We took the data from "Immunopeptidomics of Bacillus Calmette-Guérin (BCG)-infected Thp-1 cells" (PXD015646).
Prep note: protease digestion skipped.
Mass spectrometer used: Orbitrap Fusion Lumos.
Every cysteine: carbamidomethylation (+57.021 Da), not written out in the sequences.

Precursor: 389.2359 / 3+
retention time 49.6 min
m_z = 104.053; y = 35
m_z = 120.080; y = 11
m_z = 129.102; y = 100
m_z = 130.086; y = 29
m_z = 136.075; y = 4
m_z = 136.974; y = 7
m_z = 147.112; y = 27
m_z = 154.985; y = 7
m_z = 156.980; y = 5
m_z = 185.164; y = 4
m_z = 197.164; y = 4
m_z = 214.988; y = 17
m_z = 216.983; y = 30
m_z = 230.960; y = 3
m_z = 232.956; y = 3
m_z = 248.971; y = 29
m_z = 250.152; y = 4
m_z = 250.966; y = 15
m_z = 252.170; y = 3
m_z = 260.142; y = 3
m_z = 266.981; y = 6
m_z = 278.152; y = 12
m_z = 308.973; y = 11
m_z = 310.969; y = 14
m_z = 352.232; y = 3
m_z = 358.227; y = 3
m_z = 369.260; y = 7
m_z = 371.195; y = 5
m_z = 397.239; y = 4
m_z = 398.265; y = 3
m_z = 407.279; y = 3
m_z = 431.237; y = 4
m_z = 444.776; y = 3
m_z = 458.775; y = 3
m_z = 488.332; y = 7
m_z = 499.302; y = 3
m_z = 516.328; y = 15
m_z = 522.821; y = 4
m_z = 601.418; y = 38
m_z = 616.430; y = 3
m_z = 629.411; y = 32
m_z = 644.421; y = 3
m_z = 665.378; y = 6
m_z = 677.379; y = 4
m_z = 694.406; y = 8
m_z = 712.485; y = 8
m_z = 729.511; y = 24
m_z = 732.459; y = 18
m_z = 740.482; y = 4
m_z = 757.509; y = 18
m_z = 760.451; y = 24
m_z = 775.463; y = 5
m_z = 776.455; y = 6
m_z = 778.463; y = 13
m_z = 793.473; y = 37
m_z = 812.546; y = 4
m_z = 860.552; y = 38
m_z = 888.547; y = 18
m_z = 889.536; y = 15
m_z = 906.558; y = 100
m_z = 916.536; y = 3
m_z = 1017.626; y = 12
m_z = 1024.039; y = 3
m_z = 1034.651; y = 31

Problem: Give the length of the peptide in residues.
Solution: Residue count: 9.

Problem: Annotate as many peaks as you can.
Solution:
m/z 104.053: Imm-M
m/z 120.080: Imm-F
m/z 129.102: y1-H2O
m/z 130.086: y1-NH3
m/z 147.112: y1
m/z 260.142: b2
m/z 278.152: y2
m/z 369.260: int LVR
m/z 397.239: y6++
m/z 444.776: b7++
m/z 516.328: int LVRF
m/z 677.379: y5-NH3
m/z 694.406: y5
m/z 775.463: b6
m/z 776.455: y6-NH3
m/z 793.473: y6
m/z 860.552: a7
m/z 888.547: b7
m/z 889.536: y7-NH3
m/z 906.558: y7
m/z 1017.626: y8-NH3
m/z 1034.651: y8

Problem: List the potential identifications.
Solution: MKLVRFLMK (prob. 99%)

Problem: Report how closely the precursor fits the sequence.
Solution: The error is -1.4 ppm, given a calculated m/z of 389.2365.

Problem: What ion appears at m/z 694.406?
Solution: m/z 694.406 is labelled y5, which refers to the last 5 residues (RFLMK), charge 1+.

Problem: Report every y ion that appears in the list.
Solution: y1, y2, y5, y6, y7 and y8.

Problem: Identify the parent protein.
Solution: Small nuclear ribonucleoprotein Sm D1 (SNRPD1, P62314, Homo sapiens), residues 1 to 9.